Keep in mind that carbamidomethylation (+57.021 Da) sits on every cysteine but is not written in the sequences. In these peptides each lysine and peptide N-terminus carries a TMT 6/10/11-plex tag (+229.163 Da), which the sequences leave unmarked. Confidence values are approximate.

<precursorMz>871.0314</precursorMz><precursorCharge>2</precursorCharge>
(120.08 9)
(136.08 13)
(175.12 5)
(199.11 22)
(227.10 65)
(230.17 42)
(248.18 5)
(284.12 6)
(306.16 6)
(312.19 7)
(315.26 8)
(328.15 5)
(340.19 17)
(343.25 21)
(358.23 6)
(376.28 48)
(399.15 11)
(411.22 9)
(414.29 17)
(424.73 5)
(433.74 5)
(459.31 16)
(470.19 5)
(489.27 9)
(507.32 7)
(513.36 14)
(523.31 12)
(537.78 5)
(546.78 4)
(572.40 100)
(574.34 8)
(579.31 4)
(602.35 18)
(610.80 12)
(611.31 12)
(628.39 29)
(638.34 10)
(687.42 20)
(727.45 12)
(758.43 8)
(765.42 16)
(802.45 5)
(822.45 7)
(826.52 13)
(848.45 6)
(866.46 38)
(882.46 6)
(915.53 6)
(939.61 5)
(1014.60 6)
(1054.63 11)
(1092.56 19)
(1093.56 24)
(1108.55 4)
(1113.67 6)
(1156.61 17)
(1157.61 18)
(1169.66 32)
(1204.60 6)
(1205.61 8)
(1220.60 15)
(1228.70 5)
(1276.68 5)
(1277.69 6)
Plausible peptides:
- LAVDVVLDDPVK | 99%
Modifications: only the fixed ones
Molecular formula: C74[13C]8H139N15[15N]2O23
Monoisotopic mass: 1740.0439 Da
Precursor error: +2.5 ppm
Explained peaks:
whole tag: 230.17
a1+: 315.26
b1+: 343.25
y1+: 376.28
b2+: 414.29
b3+: 513.36
y3+: 572.40
b4+: 628.39
y4+: 687.42
b5+: 727.45
y5+: 802.45
b6+: 826.52
y6+: 915.53
b7+: 939.61
y7+: 1014.60
b8+: 1054.63
y8+: 1113.67
b9+: 1169.66
y9+: 1228.70

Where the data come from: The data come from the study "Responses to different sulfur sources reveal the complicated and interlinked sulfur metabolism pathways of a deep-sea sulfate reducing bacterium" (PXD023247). The specimen is from Oceanidesulfovibrio marinus. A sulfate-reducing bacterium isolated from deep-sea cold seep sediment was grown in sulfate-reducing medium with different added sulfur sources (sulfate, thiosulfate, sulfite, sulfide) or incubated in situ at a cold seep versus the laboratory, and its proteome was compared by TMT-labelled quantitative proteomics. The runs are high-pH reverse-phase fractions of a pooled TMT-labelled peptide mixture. Conditions of this sample: run type: fraction series; strain: CS1; material: cells. Digestion: trypsin. These are HCD spectra acquired on Q Exactive Plus.